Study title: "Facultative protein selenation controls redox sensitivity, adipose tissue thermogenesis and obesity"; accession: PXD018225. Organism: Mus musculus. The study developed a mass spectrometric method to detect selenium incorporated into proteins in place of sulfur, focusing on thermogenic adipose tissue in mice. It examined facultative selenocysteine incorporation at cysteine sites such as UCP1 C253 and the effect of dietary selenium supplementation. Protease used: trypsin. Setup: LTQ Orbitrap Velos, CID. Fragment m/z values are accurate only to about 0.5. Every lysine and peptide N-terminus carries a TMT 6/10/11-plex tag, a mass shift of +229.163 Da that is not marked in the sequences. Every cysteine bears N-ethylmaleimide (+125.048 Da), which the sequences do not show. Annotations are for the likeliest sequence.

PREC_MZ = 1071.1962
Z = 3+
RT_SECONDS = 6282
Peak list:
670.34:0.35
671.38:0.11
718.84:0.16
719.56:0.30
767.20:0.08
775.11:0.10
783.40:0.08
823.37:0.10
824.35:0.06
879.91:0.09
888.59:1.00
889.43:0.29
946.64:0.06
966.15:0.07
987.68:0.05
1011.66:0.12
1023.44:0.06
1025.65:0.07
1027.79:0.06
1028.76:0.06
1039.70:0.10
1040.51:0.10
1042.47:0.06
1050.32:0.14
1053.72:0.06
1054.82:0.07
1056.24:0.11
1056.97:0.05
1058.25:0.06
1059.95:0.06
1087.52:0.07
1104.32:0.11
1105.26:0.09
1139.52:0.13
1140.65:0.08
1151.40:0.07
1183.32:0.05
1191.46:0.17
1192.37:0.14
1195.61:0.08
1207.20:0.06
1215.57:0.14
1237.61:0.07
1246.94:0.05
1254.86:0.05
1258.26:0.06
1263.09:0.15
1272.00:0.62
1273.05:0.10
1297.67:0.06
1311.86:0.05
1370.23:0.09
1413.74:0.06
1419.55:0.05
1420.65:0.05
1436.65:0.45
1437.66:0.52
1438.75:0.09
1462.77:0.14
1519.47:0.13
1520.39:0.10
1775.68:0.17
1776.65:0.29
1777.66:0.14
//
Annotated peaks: y6 at 670.34, y6 isotope at 671.38, y13++ at 718.84, y7 at 783.40, b4 or y15-H2O++ at 823.37, b13++ at 888.59, b7 at 1104.32, b7 isotope at 1105.26, y10 at 1139.52, y10 isotope at 1140.65, b8 at 1191.46, b8 isotope at 1192.37, b20++ at 1272.00, y13 at 1436.65, b24++ at 1462.77, b25++ at 1519.47, b13 at 1775.68
Candidate peptides: {"CYDSPPSSPEMNIPSLNNQLPVDAIR": "probable"}
Modified residues: only the fixed ones; Chemical formula: C136[13C]4H220N35[15N]O46S2; Mass error: +4.3 ppm; Explained intensity: 46%; Cleavages seen: 8 of 25; Neutral mass: 3210.567 Da; Stretches of unproven order: C1-S7, P9-I13, P14-L16, N17-Q19, P21-A24